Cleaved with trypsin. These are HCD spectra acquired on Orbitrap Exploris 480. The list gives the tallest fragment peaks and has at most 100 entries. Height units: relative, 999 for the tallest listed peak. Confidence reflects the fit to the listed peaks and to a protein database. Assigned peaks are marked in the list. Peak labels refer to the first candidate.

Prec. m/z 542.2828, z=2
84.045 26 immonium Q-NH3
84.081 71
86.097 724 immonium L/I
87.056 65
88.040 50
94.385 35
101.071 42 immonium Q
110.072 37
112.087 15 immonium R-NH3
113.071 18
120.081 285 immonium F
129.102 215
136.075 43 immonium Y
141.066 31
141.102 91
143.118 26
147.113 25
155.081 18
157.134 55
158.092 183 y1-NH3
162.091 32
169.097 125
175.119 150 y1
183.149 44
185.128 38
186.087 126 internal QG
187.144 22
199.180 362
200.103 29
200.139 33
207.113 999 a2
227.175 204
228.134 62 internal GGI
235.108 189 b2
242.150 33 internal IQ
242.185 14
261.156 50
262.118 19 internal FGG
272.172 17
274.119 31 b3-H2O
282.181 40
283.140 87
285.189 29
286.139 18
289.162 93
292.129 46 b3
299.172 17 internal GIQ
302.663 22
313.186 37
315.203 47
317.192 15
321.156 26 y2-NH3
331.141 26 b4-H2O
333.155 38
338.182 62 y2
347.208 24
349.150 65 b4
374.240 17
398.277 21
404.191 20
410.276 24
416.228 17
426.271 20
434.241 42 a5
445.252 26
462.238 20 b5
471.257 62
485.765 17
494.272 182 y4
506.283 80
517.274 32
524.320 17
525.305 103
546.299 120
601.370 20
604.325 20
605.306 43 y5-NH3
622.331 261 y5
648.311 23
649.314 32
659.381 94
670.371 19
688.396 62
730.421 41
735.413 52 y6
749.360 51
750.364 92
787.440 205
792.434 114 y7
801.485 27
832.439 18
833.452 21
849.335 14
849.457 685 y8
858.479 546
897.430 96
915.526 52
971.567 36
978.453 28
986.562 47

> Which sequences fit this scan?
#1 SFGGIQGVYR [confident, 99%]
Likely co-fragmented peptide: LLAGALTQAAR, charge 2, m/z 542.83; its peaks: b2 = 227.175, y3 = 317.192, b5 = 426.271, y4 = 445.252, y5 = 546.299, y6 = 659.381, y7 = 730.421, y8 = 787.440, y9 = 858.479, y10 = 971.567